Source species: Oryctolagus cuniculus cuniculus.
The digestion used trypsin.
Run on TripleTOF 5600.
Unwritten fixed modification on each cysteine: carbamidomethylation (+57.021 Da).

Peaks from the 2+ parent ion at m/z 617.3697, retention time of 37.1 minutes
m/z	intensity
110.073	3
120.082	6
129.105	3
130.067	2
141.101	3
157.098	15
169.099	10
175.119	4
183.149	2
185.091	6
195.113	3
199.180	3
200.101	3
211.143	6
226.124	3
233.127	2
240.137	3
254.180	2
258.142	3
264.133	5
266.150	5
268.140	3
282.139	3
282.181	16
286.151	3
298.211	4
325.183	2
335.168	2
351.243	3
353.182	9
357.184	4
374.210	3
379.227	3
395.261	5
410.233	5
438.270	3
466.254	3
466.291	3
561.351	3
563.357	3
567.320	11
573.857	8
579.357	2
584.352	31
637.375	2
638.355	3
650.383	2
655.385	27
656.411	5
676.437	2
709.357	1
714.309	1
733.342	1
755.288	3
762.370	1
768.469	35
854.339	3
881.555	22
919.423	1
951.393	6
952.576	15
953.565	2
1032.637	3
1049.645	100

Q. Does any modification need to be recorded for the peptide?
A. Modifications to report: none.

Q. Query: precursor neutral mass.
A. A neutral mass of 1232.725 Da follows from (m/z − 1.00728) × 2.

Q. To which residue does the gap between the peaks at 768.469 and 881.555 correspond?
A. Observed 113.086, residue mass 113.084, matched to leucine or isoleucine (L/I).

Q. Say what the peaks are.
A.
157.098	a2
175.119	y1
183.149	internal PL-CO
185.091	b2
195.113	internal PP
200.101	internal AQ
211.143	internal PL
264.133	b3-H2O
266.150	internal PPA
282.181	internal PAL
286.151	y2-NH3
298.211	internal ALL
335.168	b4-H2O
353.182	b4
357.184	y3-NH3
374.210	y3
395.261	internal PALL
563.357	internal PPALLA
567.320	y5-NH3
573.857	y11++
579.357	b6
584.352	y5
638.355	y6-NH3
650.383	b7
655.385	y6
768.469	y7
881.555	y8
952.576	y9
1049.645	y10

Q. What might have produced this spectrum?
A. SPPALLAPLAQR
Estimated confidence: confident

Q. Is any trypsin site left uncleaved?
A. No site was missed.